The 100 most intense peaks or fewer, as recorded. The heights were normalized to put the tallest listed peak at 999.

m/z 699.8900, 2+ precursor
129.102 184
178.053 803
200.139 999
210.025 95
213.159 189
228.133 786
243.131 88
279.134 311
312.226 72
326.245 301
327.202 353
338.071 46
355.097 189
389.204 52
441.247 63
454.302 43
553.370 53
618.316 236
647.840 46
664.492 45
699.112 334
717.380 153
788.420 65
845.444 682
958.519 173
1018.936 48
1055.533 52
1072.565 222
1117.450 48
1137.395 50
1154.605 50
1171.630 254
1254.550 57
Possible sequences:
#1 NIVNLGAVGNGTAAK: confident
Monoisotopic mass: 1397.7627 Da | Mass error: +2.0 ppm | Explained intensity: 62% | Source protein: Probable 3-hydroxyisobutyrate dehydrogenase, mitochondrial (B0250.5, Q9XTI0) | Observed mass: 1397.765 Da | Stretches of unproven order: N1-I2, G9-K15
Peak labels:
129.102: y1-H2O
200.139: a2
213.159: internal IV
228.133: b2
327.202: b3
441.247: b4
618.316: y7
717.380: y8
788.420: y9
845.444: y10
958.519: y11
1055.533: y12-NH3
1072.565: y12
1154.605: y13-NH3
1171.630: y13

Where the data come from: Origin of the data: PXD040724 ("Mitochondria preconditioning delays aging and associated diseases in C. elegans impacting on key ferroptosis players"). In terms of species, the sample is from Caenorhabditis elegans. Sample details: material: whole worms; extract: tryptic digest of worm lysate. Cleaved with trypsin. Spectra were acquired on Q Exactive.